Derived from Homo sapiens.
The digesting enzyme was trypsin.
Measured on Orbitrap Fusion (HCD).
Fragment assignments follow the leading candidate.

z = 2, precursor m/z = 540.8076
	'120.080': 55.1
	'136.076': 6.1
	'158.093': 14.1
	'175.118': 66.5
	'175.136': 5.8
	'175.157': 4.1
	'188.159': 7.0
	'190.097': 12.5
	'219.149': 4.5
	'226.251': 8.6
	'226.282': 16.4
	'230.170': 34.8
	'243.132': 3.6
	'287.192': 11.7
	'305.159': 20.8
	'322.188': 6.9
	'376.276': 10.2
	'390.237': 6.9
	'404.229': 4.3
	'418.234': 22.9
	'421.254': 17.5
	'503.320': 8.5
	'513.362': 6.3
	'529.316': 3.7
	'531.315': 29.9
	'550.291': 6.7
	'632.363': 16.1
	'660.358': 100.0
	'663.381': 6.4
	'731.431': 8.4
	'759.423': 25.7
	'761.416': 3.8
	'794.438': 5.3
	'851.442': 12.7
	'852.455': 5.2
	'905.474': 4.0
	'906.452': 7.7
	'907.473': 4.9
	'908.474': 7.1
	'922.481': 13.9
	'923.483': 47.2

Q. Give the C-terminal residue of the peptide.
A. Residue: arginine (R).

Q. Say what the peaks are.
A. 175.118 y1; 322.188 y2; 421.254 y3; 550.291 y4; 663.381 y5; 287.192 b1; 418.234 b2; 531.315 b3; 660.358 b4; 759.423 b5; 158.093 y1-17; 305.159 y2-17; 404.229 y3-17; 390.237 a2; 503.320 a3; 632.363 a4; 731.431 a5; 243.132 internal-LE; 120.080 imm. F; 230.170 tag ion

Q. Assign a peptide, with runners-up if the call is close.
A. [TMT6plex]-GMLEVFR - very strong